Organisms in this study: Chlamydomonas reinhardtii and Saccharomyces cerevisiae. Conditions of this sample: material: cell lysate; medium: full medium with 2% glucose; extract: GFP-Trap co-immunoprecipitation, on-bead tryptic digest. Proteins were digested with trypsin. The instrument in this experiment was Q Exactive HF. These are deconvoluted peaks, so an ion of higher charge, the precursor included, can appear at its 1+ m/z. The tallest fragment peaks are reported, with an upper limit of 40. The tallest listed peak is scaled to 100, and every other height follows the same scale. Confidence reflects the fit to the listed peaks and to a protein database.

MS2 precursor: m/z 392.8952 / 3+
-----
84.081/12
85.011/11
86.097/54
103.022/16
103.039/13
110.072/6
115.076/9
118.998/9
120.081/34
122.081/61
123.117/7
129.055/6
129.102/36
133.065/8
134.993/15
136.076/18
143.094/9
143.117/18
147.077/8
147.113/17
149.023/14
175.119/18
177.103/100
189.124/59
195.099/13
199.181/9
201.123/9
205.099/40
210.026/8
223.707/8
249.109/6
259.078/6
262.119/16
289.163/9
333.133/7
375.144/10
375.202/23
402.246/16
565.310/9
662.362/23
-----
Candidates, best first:
1. SSIKVPYINR, probability 0.99
Molecular formula: C53H89N15O15
Mass error: -2.1 ppm
Explained intensity: 22%
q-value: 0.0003
Species: Saccharomyces cerevisiae
Residues the ladder does not order: S1-V5
Matched peaks: 86.10 imm. L/I, 662.36 y5, 175.12 y1, 136.08 imm. Y, 402.25 y3, 84.08 imm. K-NH3, 289.16 y2, 565.31 y4, 147.08 a2